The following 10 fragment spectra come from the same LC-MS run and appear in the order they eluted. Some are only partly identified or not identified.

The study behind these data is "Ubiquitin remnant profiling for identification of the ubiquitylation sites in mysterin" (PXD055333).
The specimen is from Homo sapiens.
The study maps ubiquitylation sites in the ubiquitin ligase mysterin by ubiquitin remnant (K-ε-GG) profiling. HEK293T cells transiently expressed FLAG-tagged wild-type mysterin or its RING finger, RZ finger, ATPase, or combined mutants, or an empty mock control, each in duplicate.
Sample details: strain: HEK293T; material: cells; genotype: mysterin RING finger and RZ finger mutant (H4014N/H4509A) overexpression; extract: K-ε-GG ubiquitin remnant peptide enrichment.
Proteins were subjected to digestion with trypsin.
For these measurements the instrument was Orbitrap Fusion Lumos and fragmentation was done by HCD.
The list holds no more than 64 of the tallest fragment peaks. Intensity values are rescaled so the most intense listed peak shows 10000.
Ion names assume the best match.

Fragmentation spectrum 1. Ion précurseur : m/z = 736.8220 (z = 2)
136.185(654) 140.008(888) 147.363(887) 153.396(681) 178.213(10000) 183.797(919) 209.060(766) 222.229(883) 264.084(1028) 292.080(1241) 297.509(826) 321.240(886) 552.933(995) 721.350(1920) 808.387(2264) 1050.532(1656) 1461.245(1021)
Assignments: 264.084 a2, 292.080 b2, 721.350 y6, 808.387 y7, 1050.532 y8
Leading candidate: C(+57.02)MMK(+114.04)SSDC(+57.02)VIK
P(correct): 0.90
Mods: carbamidomethylation on C1, a diglycine remnant of ubiquitin on K4 and carbamidomethylation on C8
Precursor mass error: +0.2 ppm
Share of listed intensity explained: 29%
Cleavages seen: 4 of 10
Organism: Homo sapiens
Residues the ladder does not order: C1-M2, S6-K11

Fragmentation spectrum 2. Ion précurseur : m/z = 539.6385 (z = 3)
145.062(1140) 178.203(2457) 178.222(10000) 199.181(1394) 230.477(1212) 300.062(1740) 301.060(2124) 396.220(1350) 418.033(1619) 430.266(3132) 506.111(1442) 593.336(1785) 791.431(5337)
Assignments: 199.181 a2, 396.220 y7++, 430.266 y4, 593.336 y5, 791.431 y7
Leading candidate: ILQK(+114.04)TQPTYPSVK
P(correct): 0.90
Mods: a diglycine remnant of ubiquitin on K4
Precursor mass error: +0.2 ppm
Share of listed intensity explained: 37%
Cleavages seen: 3 of 12
Organism: Homo sapiens
Residues the ladder does not order: I1-Q6, P7-T8, P10-K13

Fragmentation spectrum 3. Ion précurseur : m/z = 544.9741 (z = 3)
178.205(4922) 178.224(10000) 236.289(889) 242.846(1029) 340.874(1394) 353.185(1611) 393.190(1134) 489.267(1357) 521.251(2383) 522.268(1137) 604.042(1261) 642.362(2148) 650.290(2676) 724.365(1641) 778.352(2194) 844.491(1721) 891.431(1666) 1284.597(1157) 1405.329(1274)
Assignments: 489.267 y4, 642.362 b7, 844.491 y6
Leading candidate: KSGVGNVFIK(+114.04)NLDK
P(correct): 0.60

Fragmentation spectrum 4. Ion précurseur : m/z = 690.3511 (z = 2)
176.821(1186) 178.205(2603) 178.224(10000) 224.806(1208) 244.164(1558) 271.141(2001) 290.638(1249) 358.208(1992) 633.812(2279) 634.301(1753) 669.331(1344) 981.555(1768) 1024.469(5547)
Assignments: 244.164 y2, 358.208 y3, 633.812 y9++, 1024.469 y8
Leading candidate: LK(+114.04)EENFFNPK
P(correct): 0.90
Mods: a diglycine remnant of ubiquitin on K2
Precursor mass error: -0.3 ppm
Share of listed intensity explained: 33%
Cleavages seen: 4 of 9
Organism: Homo sapiens
Residues the ladder does not order: E3-F7, P9-K10

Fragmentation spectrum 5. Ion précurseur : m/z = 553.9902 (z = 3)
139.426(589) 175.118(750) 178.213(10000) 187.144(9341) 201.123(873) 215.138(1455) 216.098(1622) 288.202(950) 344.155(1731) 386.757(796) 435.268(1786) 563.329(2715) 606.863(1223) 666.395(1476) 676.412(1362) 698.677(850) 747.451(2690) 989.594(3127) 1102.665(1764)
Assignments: 175.118 y1, 187.144 a2, 201.123 int IS, 215.138 b2, 216.098 int SQ, 288.202 y2, 344.155 int SQQ, 435.268 y3, 563.329 y4, 676.412 y5, 747.451 y6, 989.594 y7, 1102.665 y8
Leading candidate: TISQQIK(+114.04)ALQFLR
P(correct): 0.99
Mods: a diglycine remnant of ubiquitin on K7
Precursor mass error: +1.2 ppm
Share of listed intensity explained: 67%
Cleavages seen: 9 of 12
Organism: Homo sapiens
Residues the ladder does not order: T1-I2, S3-Q5

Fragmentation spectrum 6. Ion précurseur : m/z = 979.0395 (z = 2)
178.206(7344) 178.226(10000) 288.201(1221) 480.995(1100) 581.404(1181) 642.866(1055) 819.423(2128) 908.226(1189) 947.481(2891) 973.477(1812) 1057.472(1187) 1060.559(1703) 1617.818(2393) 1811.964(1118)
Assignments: 288.201 y2, 819.423 y7, 947.481 y8, 1060.559 y9, 1617.818 y13
Leading candidate: LIISNNK(+114.04)LQSLTDDLR
P(correct): 0.90
Mods: a diglycine remnant of ubiquitin on K7
Precursor mass error: +0.2 ppm
Share of listed intensity explained: 28%
Cleavages seen: 5 of 15
Organism: Homo sapiens
Residues the ladder does not order: S4-K7, S10-D14, L15-R16

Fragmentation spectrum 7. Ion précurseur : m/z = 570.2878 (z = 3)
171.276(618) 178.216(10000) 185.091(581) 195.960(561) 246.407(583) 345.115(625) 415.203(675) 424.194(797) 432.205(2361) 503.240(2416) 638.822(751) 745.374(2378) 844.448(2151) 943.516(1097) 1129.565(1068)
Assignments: 185.091 b2, 415.203 b4-H2O, 432.205 y3, 503.240 y4, 638.822 y10++, 745.374 y5, 844.448 y6, 943.516 y7, 1129.565 y9
Leading candidate: (+42.01)-AATFFGEVVK(+114.04)APC(+57.02)R
P(correct): 0.99
Mods: acetylation on the N-terminus, a diglycine remnant of ubiquitin on K10 and carbamidomethylation on C13
Precursor mass error: +0.8 ppm
Share of listed intensity explained: 51%
Cleavages seen: 8 of 13
Organism: Homo sapiens
Residues the ladder does not order: A1-A2, T3-F4, G6-E7, P12-R14

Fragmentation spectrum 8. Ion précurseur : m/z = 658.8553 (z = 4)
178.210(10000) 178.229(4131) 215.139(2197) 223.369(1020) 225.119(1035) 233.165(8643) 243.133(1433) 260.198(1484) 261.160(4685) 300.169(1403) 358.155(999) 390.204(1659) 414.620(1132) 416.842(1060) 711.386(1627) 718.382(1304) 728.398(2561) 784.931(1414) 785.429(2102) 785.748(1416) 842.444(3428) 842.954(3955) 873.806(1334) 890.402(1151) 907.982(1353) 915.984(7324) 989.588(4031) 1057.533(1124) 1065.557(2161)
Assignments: 215.139 int LE-CO, 233.165 a2, 243.133 int LE, 260.198 y2, 261.160 b2, 300.169 int GK(+114.04), 390.204 b3, 728.398 y13++, 784.931 y14++, 785.429 b6-NH3, 842.444 y15++, 915.984 y16++, 989.588 y9, 1065.557 y18++
Leading candidate: FLEIGK(+114.04)FDLSQNHPLGMAIFLK
P(correct): 0.90
Mods: a diglycine remnant of ubiquitin on K6
Precursor mass error: +1.4 ppm
Share of listed intensity explained: 58%
Cleavages seen: 9 of 21
Organism: Homo sapiens
Residues the ladder does not order: F1-L2, G5-K6, S10-H13, P14-F20, L21-K22

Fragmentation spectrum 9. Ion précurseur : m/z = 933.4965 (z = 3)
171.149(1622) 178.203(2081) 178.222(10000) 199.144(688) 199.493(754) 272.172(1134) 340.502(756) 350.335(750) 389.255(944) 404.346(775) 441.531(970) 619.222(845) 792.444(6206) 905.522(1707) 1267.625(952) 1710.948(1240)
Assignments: 171.149 a2, 199.144 b2, 272.172 y2, 792.444 y6, 905.522 y7
Leading candidate: VVFAVSDLEEGTYQK(+114.04)LLPLYFPR
P(correct): 0.60

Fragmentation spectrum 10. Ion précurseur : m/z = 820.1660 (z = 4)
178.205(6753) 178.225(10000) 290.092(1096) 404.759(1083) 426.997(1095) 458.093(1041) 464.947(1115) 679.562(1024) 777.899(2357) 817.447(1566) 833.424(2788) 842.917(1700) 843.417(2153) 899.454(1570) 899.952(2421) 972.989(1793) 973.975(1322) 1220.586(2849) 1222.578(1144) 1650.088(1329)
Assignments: 833.424 y7, 842.917 b13++, 843.417 b13++ isotope, 899.454 b14++, 899.952 b14++ isotope, 972.989 b15++, 1220.586 y10
Leading candidate: KAFITEDK(+114.04)TELYMLFINC(+57.02)LEDSILEK
P(correct): 0.30
Could also be: K(+114.04)AFITEDKTELYMLFINC(+57.02)LEDSILEK (0.30)
The peaks do not settle the modification site.